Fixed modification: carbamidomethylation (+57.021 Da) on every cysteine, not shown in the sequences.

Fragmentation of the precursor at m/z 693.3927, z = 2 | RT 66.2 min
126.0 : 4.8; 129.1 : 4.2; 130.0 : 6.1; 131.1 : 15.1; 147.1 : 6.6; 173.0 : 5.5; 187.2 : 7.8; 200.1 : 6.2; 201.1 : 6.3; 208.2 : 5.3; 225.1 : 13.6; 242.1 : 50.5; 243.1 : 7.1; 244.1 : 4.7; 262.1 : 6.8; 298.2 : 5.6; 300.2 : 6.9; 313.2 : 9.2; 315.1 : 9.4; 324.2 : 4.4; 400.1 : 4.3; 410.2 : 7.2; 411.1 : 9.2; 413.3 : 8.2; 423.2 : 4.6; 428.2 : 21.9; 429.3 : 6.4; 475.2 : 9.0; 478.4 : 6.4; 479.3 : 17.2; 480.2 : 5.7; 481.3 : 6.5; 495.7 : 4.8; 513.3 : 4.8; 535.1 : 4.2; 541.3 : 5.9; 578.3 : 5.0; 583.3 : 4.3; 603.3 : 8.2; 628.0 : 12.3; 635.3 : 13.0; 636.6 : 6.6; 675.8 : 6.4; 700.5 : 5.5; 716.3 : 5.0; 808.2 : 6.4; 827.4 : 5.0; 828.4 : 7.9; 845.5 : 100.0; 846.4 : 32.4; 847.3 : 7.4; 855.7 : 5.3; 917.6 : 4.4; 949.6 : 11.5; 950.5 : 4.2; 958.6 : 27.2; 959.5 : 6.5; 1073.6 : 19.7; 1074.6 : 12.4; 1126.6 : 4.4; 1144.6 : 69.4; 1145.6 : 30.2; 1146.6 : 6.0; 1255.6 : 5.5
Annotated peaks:
- 147.1: y(1)
- 479.3: y(4)
- 578.3: y(5)
- 635.3: y(6)
- 845.5: y(8)
- 423.2: y(8) 2+
- 958.6: y(9)
- 1073.6: y(10)
- 1144.6: y(11)
- 242.1: b(2)
- 313.2: b(3)
- 428.2: b(4)
- 541.3: b(5)
- 129.1: y(1)-H2O
- 130.0: y(1)-NH3
- 200.1: y(2)-H2O
- 201.1: y(2)-NH3
- 828.4: y(8)-NH3
- 1126.6: y(11)-H2O
- 1255.6: y(12)-NH3
- 628.0: y(12)-H2O 2+
- 225.1: b(2)-NH3
- 410.2: b(4)-H2O
- 411.1: b(4)-NH3
- 400.1: a(4)
- 513.3: a(5)
- 429.3: b(4) M+1
- 480.2: y(4) M+1
- 846.4: y(8) M+1
- 959.5: y(9) M+1
- 1074.6: y(10) M+1
- 1145.6: y(11) M+1
Proposed sequence: IQADLPLGVNFAK
Estimated probability: 99%
Molecular formula: C64H104N16O18; Calculated mass: 1384.7715 Da; Cleavages seen: 8 of 12; Observed mass: 1384.771 Da; Order not shown by the fragments: I1-Q2, P6-L7, N10-A12

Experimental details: Cleavage enzyme: trypsin. Recorded with HCD fragmentation (instrument: Orbitrap Fusion). Expect fragment mass errors of up to 0.5 m/z.